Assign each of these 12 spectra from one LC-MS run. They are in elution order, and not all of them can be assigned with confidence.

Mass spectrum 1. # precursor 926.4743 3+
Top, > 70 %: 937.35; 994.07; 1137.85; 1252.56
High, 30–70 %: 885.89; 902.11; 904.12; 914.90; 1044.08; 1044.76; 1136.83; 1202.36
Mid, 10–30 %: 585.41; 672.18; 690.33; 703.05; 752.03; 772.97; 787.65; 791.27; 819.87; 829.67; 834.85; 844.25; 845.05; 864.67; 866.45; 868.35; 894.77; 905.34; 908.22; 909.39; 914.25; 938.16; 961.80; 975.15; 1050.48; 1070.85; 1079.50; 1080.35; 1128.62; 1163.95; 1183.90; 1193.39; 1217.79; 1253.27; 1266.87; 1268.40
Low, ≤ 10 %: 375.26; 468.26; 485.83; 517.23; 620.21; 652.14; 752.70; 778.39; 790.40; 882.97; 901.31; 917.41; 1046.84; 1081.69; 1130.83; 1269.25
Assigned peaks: y6 at 620.21, y14++ at 703.05, y15++ at 752.70, y18++ at 902.11, y19++ at 937.35, y20++ at 994.07, y21++ at 1044.76, y23++ at 1137.85, y25++ at 1252.56, b7 at 690.33, b8 at 791.27, b18++ at 866.45, b22++ at 1079.50, b7-H2O at 672.18, b19-H2O++ at 885.89, y3 or b4 at 375.26, y24++ or b25++ at 1202.36
Interpretation: SGETEDATIADIAVATN(+0.98)AGQIKTGSLSR
Posterior probability: 70%
Also possible: SGETEDATIADIAVATNAGQ(+0.98)IKTGSLSR 10%; other 20%

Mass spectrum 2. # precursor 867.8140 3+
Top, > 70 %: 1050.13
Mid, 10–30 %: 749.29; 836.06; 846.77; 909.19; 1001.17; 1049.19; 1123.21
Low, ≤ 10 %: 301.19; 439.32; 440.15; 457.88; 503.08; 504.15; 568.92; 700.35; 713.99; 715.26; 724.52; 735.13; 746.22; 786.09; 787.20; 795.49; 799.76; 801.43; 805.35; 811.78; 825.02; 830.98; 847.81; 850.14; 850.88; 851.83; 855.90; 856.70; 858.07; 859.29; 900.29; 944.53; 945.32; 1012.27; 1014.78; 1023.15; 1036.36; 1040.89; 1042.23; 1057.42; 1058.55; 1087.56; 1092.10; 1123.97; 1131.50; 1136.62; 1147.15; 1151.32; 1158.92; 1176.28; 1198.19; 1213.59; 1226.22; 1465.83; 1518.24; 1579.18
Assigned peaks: y3 at 301.19, y10 at 1136.62, y15++ at 795.49, y17++ at 909.19, y18++ at 944.53, y19++ at 1001.17, y21++ at 1123.21, y21+++ at 749.29, y22++ at 1158.92, b15 at 1465.83, b22++ at 1151.32
Interpretation: IGN(+0.98)AM(+15.99)PLANIPVGTVIHNIETKPGK
Posterior probability: 70%
Also possible: IGNAM(+15.99)PLAN(+0.98)IPVGTVIHNIETKPGK 15%; other 15%
Protein: Large ribosomal subunit protein uL2 (rplB, A0A2T5IPC1)

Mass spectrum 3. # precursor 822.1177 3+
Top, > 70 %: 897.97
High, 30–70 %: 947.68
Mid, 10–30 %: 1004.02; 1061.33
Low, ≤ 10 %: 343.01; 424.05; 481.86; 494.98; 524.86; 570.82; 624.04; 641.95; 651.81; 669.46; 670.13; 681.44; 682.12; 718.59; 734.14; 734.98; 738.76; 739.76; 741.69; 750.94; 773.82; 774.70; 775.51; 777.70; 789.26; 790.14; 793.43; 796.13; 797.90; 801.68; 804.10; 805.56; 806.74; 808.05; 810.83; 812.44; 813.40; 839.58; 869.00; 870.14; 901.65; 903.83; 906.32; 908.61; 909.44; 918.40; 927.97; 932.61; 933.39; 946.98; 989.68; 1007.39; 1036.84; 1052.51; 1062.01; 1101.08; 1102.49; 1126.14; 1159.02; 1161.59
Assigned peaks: y18++ at 897.97, y19++ at 947.68, y20++ at 1004.02, y21++ at 1061.33, y22++ at 1126.14, b4 at 343.01, b12++ at 570.82, b17++ at 797.90, b17-H2O++ at 789.26
Interpretation: AAAES(+27.99)IVPNTTGAAKAIGDVLPELK
Posterior probability: 40%
Also possible: other 60%

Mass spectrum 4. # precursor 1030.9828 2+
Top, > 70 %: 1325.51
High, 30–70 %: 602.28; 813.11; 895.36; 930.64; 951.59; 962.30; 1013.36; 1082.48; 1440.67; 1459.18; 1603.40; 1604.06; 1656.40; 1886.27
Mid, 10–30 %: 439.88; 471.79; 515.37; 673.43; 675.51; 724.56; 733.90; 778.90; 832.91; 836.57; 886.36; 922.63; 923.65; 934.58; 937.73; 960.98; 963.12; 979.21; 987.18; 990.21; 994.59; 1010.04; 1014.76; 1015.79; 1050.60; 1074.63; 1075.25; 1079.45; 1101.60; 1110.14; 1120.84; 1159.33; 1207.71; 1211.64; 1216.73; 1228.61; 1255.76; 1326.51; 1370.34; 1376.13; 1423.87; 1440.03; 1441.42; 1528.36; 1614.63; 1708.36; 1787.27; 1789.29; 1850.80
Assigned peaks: y4 at 515.37, y5 at 602.28, y6 at 673.43, y7 at 836.57, y8 at 951.59, y9 at 1082.48, y10 at 1211.64, y11 at 1325.51, y12 at 1440.67, y13 at 1603.40, y14++ at 895.36, b8 at 979.21, b8-NH3 at 962.30, b12-H2O at 1441.42, b8-NH3 isotope at 963.12, y11 isotope at 1326.51
Interpretation: TVAWYDNEMS(+27.99)YASQLVR
Posterior probability: 90%
Also possible: none found
Protein: Glyceraldehyde-3-phosphate dehydrogenase (C8U37_105161, A0A2T5IN64); Stretches of unproven order: T1-A3, Q14-R17

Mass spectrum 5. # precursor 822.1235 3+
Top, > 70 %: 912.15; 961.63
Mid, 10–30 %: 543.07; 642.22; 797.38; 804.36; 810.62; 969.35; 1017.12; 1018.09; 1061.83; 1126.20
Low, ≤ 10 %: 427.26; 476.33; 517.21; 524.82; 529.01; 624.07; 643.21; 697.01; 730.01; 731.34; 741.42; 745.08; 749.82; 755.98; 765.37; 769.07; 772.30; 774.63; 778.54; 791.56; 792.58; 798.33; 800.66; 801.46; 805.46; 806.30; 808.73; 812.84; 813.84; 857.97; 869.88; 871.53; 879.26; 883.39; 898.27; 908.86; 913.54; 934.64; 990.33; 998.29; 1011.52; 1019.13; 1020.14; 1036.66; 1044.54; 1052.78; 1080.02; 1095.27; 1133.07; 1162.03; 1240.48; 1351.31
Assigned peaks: no assignments
Interpretation: no confident match

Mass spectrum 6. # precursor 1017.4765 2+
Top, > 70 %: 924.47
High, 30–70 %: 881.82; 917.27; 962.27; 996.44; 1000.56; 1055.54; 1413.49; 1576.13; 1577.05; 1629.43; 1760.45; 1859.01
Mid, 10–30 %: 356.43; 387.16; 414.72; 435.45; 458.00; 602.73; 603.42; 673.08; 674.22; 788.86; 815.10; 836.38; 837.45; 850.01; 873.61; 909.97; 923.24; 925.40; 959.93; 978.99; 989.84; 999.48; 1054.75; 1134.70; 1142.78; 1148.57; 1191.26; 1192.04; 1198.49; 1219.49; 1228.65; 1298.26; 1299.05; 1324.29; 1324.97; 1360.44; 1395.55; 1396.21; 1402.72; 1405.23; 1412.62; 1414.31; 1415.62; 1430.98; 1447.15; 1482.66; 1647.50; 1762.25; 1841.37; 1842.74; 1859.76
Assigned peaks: y3 at 387.16, y5 at 603.42, y6 at 674.22, y7 at 837.45, y8 at 924.47, y9 at 1055.54, y11 at 1298.26, y12 at 1413.49, y13++ at 788.86, y14++ at 881.82, y15++ at 917.27, b4 at 458.00, b11 at 1360.44, b14 at 1647.50, b15 at 1760.45, y12-H2O at 1395.55, b8-NH3 at 962.27, b14-H2O at 1629.43, b16-NH3 at 1842.74, y8 isotope at 925.40, y12 isotope at 1414.31
Interpretation: TVAWYDNEMSYASQ(+0.98)LVR
Posterior probability: 90%
Also possible: none found
Protein: Glyceraldehyde-3-phosphate dehydrogenase (C8U37_105161, A0A2T5IN64); Stretches of unproven order: T1-V2, N7-E8, S13-Q14, V16-R17

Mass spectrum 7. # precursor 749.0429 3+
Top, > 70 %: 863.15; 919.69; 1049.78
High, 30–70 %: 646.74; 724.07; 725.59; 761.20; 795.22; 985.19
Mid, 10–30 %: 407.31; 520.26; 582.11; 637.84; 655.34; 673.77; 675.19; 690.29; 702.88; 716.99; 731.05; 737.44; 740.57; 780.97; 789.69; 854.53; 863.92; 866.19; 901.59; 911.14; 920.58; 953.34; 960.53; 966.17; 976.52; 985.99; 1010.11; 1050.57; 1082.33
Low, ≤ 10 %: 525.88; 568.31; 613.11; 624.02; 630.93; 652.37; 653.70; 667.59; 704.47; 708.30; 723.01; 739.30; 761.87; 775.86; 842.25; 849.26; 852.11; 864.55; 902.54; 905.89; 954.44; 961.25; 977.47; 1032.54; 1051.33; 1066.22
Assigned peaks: y4 at 520.26, y6 at 724.07, y7 at 795.22, y8 at 866.19, y9 at 953.34, y10 at 1082.33, y12++ at 655.34, b11++ at 525.88, b12++ at 582.11, b13++ at 646.74, b16++ at 761.20, b17++ at 789.69, b18++ at 863.15, b19++ at 919.69, b20++ at 985.19, b21++ at 1049.78, b13-H2O++ at 637.84, b17-H2O++ at 780.97, b20-H2O++ at 976.52, b15++ or y21+++ at 725.59, y9 isotope at 954.44
Interpretation: AHAS(+27.99)NVGIASNLESAAGFLMEK
Posterior probability: 55%
Also possible: AHASNVGIAS(+27.99)NLESAAGFLMEK 25%; other 20%

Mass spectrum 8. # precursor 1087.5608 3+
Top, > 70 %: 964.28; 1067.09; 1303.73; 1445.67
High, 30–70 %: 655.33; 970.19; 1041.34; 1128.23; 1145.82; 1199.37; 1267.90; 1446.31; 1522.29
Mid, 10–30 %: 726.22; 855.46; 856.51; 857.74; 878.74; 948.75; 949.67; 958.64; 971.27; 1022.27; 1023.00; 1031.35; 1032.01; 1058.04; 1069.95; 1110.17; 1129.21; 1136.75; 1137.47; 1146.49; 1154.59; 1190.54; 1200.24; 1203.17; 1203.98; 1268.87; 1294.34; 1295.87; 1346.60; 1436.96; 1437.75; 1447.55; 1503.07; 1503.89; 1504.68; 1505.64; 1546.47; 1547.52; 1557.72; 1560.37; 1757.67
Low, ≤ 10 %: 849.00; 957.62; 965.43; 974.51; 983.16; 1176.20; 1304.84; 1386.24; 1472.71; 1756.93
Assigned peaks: y7 at 655.33, y8 at 726.22, y9 at 855.46, y10 at 970.19, y11 at 1041.34, y12 at 1128.23, y13 at 1199.37, y14 at 1346.60, y16 at 1504.68, y18++ at 857.74, y20++ at 983.16, y28++ at 1445.67, y28+++ at 964.28, y29++ at 1503.07, b14 at 1546.47, b16++ at 878.74, b18++ at 957.62, b20++ at 1067.09, b22++ at 1145.82, b24++ at 1267.90, b25++ at 1303.73, b29++ at 1472.71, b30++ at 1522.29, b31++ at 1557.72, b18-H2O++ at 948.75, b19-H2O++ at 1022.27, b25-H2O++ at 1294.34, b19++ or y21-H2O++ at 1031.35, b21++ or y12-H2O at 1110.17, y10 isotope at 971.27, y12 isotope at 1129.21, y13 isotope at 1200.24, y16 isotope at 1505.64, b14 isotope at 1547.52
Interpretation: AALDPES(+27.99)ELLNDHLPIGTFASADEAPAVAVAK
Posterior probability: 65%
Also possible: other 35%

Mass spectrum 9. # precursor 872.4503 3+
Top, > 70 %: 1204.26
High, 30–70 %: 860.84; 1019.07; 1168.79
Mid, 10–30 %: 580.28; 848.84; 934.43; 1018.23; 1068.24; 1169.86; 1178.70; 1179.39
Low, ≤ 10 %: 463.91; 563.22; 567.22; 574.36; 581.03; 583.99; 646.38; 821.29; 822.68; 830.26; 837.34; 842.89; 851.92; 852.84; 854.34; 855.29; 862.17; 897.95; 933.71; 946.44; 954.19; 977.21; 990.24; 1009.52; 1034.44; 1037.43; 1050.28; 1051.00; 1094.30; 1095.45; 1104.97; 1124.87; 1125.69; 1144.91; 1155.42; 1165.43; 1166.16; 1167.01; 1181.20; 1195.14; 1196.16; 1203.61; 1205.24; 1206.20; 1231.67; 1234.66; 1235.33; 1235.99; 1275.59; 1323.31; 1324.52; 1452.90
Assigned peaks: y5 at 646.38, y8 at 1037.43, y10 at 1165.43, y16++ at 897.95, y19++ at 1018.23, y20++ at 1068.24, y22++ at 1168.79, y23++ at 1204.26, y24+++ at 848.84, b6 at 580.28, b9 at 821.29, b23++ at 1178.70, b24++ at 1235.33, b6-NH3 at 563.22, b18-H2O++ at 854.34
Interpretation: AHASNVGIAS(+27.99)NLESAAGFLMEKEIK
Posterior probability: 60%
Also possible: AHASNVGIASNLES(+27.99)AAGFLMEKEIK 20%; other 20%

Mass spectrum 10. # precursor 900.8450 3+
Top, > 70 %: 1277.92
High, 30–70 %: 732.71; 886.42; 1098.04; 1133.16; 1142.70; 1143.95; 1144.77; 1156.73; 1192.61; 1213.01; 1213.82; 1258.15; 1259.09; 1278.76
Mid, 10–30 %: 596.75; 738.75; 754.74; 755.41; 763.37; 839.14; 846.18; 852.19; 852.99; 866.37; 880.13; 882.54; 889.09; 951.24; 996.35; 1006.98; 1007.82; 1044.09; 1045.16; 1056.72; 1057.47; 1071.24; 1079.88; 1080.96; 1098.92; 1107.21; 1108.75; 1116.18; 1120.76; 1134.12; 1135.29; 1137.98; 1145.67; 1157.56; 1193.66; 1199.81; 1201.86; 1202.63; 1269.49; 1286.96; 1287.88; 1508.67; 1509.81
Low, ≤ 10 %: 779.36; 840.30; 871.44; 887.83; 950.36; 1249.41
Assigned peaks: no assignments
Interpretation: not identified

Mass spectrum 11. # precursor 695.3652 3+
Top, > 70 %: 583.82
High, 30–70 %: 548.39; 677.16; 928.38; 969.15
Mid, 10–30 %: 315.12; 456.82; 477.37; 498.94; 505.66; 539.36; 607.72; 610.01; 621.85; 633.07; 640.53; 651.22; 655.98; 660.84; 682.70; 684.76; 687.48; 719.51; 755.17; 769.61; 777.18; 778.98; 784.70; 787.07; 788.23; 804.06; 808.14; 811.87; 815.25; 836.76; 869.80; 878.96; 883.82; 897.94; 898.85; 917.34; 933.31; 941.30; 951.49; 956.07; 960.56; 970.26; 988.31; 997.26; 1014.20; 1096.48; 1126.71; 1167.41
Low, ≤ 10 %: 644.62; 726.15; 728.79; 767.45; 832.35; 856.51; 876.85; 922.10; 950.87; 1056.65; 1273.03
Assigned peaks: y7 at 804.06, y8 at 917.34, y9 at 988.31, y17++ at 922.10, b6 at 655.98, b9 at 997.26, b10 at 1096.48, b10++ at 548.39, b11 at 1167.41, b11++ at 583.82, b14++ at 755.17, b15++ at 811.87, b18++ at 969.15
Interpretation: IQEVEGIEVVAINDLT(+27.99)DAK
Posterior probability: 85%
Also possible: other 15%
Protein: Glyceraldehyde-3-phosphate dehydrogenase (C8U37_105161, A0A2T5IN64); Stretches of unproven order: I1-Q2, E3-G6, I7-V9, N13-D14, T16-A18

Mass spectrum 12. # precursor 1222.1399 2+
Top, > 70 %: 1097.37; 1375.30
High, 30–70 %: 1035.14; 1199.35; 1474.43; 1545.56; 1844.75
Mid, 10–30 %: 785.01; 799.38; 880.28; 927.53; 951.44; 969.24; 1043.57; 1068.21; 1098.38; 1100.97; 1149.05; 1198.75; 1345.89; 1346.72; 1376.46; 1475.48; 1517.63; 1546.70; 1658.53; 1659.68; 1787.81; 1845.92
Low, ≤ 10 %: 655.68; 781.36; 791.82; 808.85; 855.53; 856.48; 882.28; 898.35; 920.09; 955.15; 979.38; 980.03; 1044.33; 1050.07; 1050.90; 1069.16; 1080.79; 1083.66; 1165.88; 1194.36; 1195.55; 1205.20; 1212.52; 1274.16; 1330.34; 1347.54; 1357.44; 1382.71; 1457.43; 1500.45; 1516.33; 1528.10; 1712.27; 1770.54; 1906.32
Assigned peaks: y6 at 799.38, y9 at 1097.37, y10 at 1212.52, y11 at 1375.30, y12 at 1474.43, y13 at 1545.56, y14 at 1658.53, y15 at 1787.81, y16 at 1844.75, y17++ at 979.38, y18++ at 1043.57, y19++ at 1100.97, y20++ at 1165.88, b7 at 785.01, b8 at 898.35, b9 at 969.24, b10 at 1068.21, b14 at 1516.33, b18++ at 1035.14, b20++ at 1149.05, y6-H2O at 781.36, y10-H2O at 1194.36, y11-H2O at 1357.44, y12-NH3 at 1457.43, b8-H2O at 880.28, b9-H2O at 951.44, b10 isotope at 1069.16, y9 isotope at 1098.38, y10-H2O isotope at 1195.55, y11 isotope at 1376.46, y12 isotope at 1475.48, y13 isotope at 1546.70, y14 isotope at 1659.68, y16 isotope at 1845.92
Interpretation: IEDQLGELAVYDGLKS(+27.99)FYNLK
Posterior probability: 75%
Also possible: other 25%

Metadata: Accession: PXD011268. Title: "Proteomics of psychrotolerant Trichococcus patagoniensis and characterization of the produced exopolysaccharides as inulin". The sample is from Trichococcus patagoniensis. Experimental condition: strain: DSM 18806T; material: cells; treatment: growth at 0 °C; extract: French press lysate, in-gel tryptic digest; fraction: gel slice c. Proteins were cut into peptides with trypsin. Data were collected with CID fragmentation on LTQ Orbitrap. Fragments were measured at unit resolution, so match them within 0.5 m/z.